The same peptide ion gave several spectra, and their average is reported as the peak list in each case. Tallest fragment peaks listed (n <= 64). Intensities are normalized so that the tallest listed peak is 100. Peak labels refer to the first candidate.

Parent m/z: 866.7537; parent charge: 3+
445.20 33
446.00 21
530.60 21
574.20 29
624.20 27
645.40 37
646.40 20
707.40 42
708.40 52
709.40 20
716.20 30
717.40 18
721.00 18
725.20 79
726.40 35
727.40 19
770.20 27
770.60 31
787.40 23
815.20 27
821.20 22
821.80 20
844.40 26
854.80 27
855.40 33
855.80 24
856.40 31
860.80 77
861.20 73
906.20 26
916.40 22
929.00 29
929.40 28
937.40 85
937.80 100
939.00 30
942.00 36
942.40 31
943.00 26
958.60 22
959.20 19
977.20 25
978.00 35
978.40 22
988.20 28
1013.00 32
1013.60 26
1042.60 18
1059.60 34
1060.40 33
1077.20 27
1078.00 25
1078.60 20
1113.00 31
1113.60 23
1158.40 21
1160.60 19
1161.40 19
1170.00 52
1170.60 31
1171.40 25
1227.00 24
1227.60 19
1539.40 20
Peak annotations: y4 (445.20), y5 (574.20), y6 (645.40), y7 (716.20), y8 (787.40), y9 (844.40), y10 (958.60), y11 (1059.60), y12 (1158.40), y19++ (937.80), y20++ (988.20), b6 (624.20), b7 (725.20), b14++ (721.00), b15++ (770.60), b16++ (821.20), b19++ (942.00), b21++ (1013.00), b23++ (1113.00), b24++ (1170.00), b25++ (1227.00), b7-H2O (707.40), b24-H2O++ (1160.60), y6 isotope (646.40)
Top hit: APVENLTPGSC(cam)QDAVTNGAAAEALNK (90%)
PTMs: carbamidomethylation on C11 | Chemical formula: C107H176N32O41S | Theoretical neutral mass: 2597.2391 Da | Stretches of unproven order: A1-L6, P8-A14

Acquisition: Origin (species): Danio rerio. Spectra were acquired by CID fragmentation. Fragments were measured at unit resolution, so match them within 0.5 m/z.